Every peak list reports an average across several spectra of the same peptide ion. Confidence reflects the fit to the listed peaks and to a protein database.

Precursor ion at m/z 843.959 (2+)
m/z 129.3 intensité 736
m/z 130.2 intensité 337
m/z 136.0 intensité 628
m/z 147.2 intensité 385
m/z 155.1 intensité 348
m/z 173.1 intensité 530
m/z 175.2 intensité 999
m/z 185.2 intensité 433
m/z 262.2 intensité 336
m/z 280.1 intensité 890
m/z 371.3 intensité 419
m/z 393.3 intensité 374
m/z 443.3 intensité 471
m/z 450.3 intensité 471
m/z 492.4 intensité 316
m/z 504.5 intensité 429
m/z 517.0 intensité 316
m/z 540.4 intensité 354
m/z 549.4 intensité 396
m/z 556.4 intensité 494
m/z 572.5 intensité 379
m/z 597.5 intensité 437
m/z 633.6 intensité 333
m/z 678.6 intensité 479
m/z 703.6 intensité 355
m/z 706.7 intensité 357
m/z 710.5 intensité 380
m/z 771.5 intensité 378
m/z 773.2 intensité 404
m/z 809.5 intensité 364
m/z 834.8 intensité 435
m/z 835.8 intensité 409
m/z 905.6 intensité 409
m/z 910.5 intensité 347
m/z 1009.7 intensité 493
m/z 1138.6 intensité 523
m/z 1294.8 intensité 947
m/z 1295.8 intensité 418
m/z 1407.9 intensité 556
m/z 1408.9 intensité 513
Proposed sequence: AAHLGVESIVIGMPHR - high
Theoretical neutral mass: 1685.9035 Da; Matched intensity: 50%; Bonds covered: 11 of 15; Order taken from the database: S8-I9, M13-H15
Marked peaks:
m/z 129.3 intensité 736 [?]
m/z 130.2 intensité 337 [?]
m/z 136.0 intensité 628 [?]
m/z 147.2 intensité 385 [?]
m/z 155.1 intensité 348 [?]
m/z 173.1 intensité 530 [?]
m/z 175.2 intensité 999 [y1]
m/z 185.2 intensité 433 [?]
m/z 262.2 intensité 336 [b3-H2O]
m/z 280.1 intensité 890 [b3]
m/z 371.3 intensité 419 [?]
m/z 393.3 intensité 374 [b4]
m/z 443.3 intensité 471 [?]
m/z 450.3 intensité 471 [b5]
m/z 492.4 intensité 316 [?]
m/z 504.5 intensité 429 [?]
m/z 517.0 intensité 316 [?]
m/z 540.4 intensité 354 [y4]
m/z 549.4 intensité 396 [b6]
m/z 556.4 intensité 494 [?]
m/z 572.5 intensité 379 [?]
m/z 597.5 intensité 437 [y5]
m/z 633.6 intensité 333 [?]
m/z 678.6 intensité 479 [?]
m/z 703.6 intensité 355 [?]
m/z 706.7 intensité 357 [?]
m/z 710.5 intensité 380 [y6]
m/z 771.5 intensité 378 [?]
m/z 773.2 intensité 404 [y14++]
m/z 809.5 intensité 364 [y7]
m/z 834.8 intensité 435 [precursor-H2O++]
m/z 835.8 intensité 409 [?]
m/z 905.6 intensité 409 [?]
m/z 910.5 intensité 347 [?]
m/z 1009.7 intensité 493 [y9]
m/z 1138.6 intensité 523 [y10]
m/z 1294.8 intensité 947 [y12]
m/z 1295.8 intensité 418 [y12 isotope]
m/z 1407.9 intensité 556 [y13]
m/z 1408.9 intensité 513 [y13 isotope]

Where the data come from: The sample was obtained from Zea mays. The data were collected using HCD fragmentation. Fragment m/z values are accurate only to about 0.5.